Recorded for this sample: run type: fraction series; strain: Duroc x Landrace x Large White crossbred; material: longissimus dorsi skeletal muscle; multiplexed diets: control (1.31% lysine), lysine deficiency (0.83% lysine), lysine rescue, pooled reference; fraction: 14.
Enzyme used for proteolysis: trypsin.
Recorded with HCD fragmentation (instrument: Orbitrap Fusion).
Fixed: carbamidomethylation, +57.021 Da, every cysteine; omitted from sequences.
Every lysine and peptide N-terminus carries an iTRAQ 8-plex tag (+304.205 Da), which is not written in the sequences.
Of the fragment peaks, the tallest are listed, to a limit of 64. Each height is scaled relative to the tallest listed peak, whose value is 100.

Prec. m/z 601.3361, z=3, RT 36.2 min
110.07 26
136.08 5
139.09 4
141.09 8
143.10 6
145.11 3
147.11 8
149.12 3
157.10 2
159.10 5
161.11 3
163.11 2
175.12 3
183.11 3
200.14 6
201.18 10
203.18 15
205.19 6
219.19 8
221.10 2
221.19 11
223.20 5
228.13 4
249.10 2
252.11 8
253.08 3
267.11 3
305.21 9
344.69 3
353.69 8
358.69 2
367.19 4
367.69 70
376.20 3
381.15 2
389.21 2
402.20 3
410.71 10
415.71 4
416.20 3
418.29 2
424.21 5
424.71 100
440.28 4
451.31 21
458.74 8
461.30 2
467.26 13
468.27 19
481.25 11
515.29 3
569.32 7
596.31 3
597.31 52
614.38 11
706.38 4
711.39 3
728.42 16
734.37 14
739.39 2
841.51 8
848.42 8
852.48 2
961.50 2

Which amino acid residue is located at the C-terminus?
Lysine (K).

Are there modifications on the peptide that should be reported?
No modifications to list.

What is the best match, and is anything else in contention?
YEHNIINYK
Confidence in the match: high

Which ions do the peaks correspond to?
110.07 (imm(H)), 136.08 (imm(Y)), 200.14 (int. NI-CO), 228.13 (int. NI), 249.10 (int. EH-H2O), 252.11 (int. HN), 267.11 (int. EH), 358.69 (b3-H2O^2), 367.69 (b3^2), 381.15 (int. EHN), 415.71 (b4-H2O^2), 416.20 (b4-NH3^2), 424.71 (b4^2), 440.28 (a1), 451.31 (y1), 468.27 (b1), 481.25 (b5^2), 569.32 (a2), 597.31 (b2), 614.38 (y2), 706.38 (a3), 711.39 (y3-NH3), 728.42 (y3), 734.37 (b3), 841.51 (y4), 848.42 (b4), 961.50 (b5)

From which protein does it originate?
Actinin alpha 2 (ACTN2, A0A8D1QD64), residues 681 to 689.